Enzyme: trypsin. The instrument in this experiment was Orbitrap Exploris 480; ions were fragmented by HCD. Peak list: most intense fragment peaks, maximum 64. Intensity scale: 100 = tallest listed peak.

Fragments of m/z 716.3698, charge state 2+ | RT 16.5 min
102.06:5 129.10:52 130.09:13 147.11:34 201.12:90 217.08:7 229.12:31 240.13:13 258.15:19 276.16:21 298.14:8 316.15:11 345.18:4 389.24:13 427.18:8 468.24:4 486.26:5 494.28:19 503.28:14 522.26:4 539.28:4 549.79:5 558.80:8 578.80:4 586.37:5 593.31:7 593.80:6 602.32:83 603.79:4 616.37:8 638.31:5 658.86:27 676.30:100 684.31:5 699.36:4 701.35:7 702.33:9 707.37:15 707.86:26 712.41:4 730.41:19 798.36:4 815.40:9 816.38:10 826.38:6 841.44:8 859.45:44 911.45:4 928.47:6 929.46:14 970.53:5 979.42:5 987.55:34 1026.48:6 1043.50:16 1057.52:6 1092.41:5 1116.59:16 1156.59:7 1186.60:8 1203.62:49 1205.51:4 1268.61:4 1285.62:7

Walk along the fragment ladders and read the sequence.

Precursor neutral mass is 1430.725 Da (m/z 716.3698, charge state 2+).

Stepping through the y ions from the C-terminus, beginning from water plus a proton (19.018):
y1 147.11: +128.09 = K
y2 276.16: +129.05 = E
y3 389.24: +113.08 = L/I
y4 503.28: +114.04 = N
y5 616.37: +113.09 = L/I
y6 730.41: +114.04 = N
y7 859.45: +129.04 = E
y8 987.55: +128.10 = K
y9 1116.59: +129.04 = E
y10 1203.62: +87.03 = S
Taking the last y ion from MH+ leaves 228.11 = a gap that could be D + L/I, or E + V, or M + P

b series | from N-terminus | start H+ (1.007):
b2 229.12: +228.11 = a gap that could be D + L/I, or E + V, or M + P
b3 316.15: +87.03 = S
b(n) 702.33: +386.18 = a stretch of undetermined residues
b(n) 816.38: +114.05 = N
b(n) 929.46: +113.08 = L/I
b(n) 1043.50: +114.04 = N
b(n) 1156.59: +113.09 = L/I
b(n) 1285.62: +129.03 = E
Last b ion to MH+ minus water: 128.10 = K

Result: [gap 228.11]SEKENLNLEK, incomplete where a mass is shown. L = Leu or Ile.

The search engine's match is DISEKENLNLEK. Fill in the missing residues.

- DI: calculated 228.111, observed 228.11
Whole peptide: calculated 1430.725 Da, measured 1430.725.

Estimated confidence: high, 99%
Peak assignments: y1 147.11; y2 276.16; y3 389.24; y4 503.28; y5 616.37; y6 730.41; y7 859.45; y8 987.55; y8 2+ 494.28; y9 1116.59; y9 2+ 558.80; y10 1203.62; y10 2+ 602.32; y11 2+ 658.86; b2 229.12; b3 316.15; b6 702.33; b7 816.38; b8 929.46; b9 1043.50; b9 2+ 522.26; b10 1156.59; b10 2+ 578.80; b11 1285.62; y1-H2O 129.10; y1-NH3 130.09; y2-H2O 258.15; y4-NH3 486.26; y6-H2O 712.41; y7-H2O 841.44; y8-NH3 970.53; y9-H2O 2+ 549.79; y10-NH3 1186.60; y10-H2O 2+ 593.31; y10-NH3 2+ 593.80; b3-H2O 298.14; b4-H2O 427.18; b7-H2O 798.36; b8-H2O 911.45; b9-NH3 1026.48; b11-NH3 1268.61; a2 201.12; precursor-H2O 2+ 707.37; precursor-NH3 2+ 707.86; internal SE 217.08; internal SEK 345.18; imm. E 102.06